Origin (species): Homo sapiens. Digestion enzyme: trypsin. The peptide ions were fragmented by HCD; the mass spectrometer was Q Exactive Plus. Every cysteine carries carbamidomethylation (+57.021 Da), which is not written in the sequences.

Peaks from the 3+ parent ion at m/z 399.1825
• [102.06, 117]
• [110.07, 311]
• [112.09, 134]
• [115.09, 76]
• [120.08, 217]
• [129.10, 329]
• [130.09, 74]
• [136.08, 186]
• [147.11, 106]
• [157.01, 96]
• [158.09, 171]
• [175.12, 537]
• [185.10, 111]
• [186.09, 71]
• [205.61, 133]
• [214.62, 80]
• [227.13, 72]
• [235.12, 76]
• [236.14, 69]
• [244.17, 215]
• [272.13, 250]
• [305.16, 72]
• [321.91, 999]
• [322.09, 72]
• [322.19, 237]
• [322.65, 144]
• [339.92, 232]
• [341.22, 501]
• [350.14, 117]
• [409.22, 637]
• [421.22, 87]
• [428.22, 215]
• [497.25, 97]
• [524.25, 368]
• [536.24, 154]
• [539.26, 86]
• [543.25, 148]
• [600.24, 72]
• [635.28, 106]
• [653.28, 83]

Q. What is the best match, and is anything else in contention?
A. (+27.99)-RKDDEDSFR
Est. probability: 0.90

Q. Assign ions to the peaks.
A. {"y1": 175.12, "y2": 322.19, "y3": 409.22, "y4": 524.25, "y5": 653.28, "b1": 185.10, "b3": 428.22, "b3(2+)": 214.62, "b4": 543.25, "b4(2+)": 272.13, "y1-NH3": 158.09, "y2-NH3": 305.16, "y5-H2O": 635.28, "b3-H2O(2+)": 205.61, "E immonium": 102.06, "R-NH3 immonium": 112.09, "F immonium": 120.08}

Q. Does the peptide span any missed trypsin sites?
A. Yes: after R1 and K2 (2 in all).